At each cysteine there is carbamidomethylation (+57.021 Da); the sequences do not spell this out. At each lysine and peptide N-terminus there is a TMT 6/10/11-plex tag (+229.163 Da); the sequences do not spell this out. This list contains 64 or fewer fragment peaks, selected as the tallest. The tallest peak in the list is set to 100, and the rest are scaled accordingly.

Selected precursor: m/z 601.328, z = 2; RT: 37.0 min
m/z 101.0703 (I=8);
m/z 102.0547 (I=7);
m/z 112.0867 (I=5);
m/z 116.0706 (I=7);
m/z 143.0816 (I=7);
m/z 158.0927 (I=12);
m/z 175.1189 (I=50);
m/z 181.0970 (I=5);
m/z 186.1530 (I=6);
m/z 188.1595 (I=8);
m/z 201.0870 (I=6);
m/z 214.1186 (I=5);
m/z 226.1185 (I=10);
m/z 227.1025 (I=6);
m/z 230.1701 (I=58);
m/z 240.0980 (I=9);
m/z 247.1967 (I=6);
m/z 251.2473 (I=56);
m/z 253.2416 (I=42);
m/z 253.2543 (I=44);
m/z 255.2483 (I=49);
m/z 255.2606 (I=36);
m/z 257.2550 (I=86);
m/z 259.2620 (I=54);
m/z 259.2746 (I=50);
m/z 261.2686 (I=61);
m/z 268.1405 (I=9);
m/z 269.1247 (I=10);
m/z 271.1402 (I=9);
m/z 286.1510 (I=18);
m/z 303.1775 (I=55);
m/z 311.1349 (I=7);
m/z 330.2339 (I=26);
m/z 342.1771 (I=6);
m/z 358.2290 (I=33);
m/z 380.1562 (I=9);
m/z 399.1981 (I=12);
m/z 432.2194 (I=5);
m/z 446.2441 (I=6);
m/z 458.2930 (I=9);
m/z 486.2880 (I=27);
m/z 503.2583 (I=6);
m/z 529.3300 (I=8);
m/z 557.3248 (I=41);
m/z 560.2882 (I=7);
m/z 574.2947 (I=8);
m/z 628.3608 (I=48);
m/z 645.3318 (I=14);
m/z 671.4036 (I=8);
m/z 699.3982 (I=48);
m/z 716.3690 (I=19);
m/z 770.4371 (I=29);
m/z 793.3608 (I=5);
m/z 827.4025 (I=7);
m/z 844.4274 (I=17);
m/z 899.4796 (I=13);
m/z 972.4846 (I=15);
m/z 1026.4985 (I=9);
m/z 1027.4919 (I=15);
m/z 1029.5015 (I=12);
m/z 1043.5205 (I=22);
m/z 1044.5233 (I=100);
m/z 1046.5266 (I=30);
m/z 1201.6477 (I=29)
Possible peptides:
* QQAAAAEQR 0.99
Modifications: only the fixed ones
Elemental formula: C46[13C]4H85N16[15N]O17
Calculated monoisotopic mass: 1200.6414 Da
Backbone bonds with an ion: 8 of 8
From protein: Small VCP/p97-interacting protein (MGAL_10B036799, A0A8B6GMT1)
Organism: Mytilus galloprovincialis
Fragment assignments: 101.0703 (immonium Q), 102.0547 (immonium E), 112.0867 (immonium R-NH3), 158.0927 (y1-NH3), 175.1189 (y1), 214.1186 (internal-AAA), 230.1701 (tag ion), 271.1402 (internal-QAA), 286.1510 (y2-NH3), 303.1775 (y2), 330.2339 (a1), 342.1771 (internal-QAAA), 358.2290 (b1), 432.2194 (y3), 458.2930 (a2), 486.2880 (b2), 503.2583 (y4), 529.3300 (a3), 557.3248 (b3), 574.2947 (y5), 628.3608 (b4), 645.3318 (y6), 671.4036 (a5), 699.3982 (b5), 716.3690 (y7), 770.4371 (b6), 827.4025 (y8-NH3), 844.4274 (y8), 899.4796 (b7), 1201.6477 (precursor)

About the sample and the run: Origin (species): Mytilus galloprovincialis. Sample details: material: oocytes; multiplexed conditions: seawater control, DMSO 1.5 M, ethylene glycol 1.5 M, each cryoprotectant with flash freezing or monitored slow freezing; fraction: 1. The proteins underwent trypsin digestion. Spectrometer: LTQ Orbitrap Elite.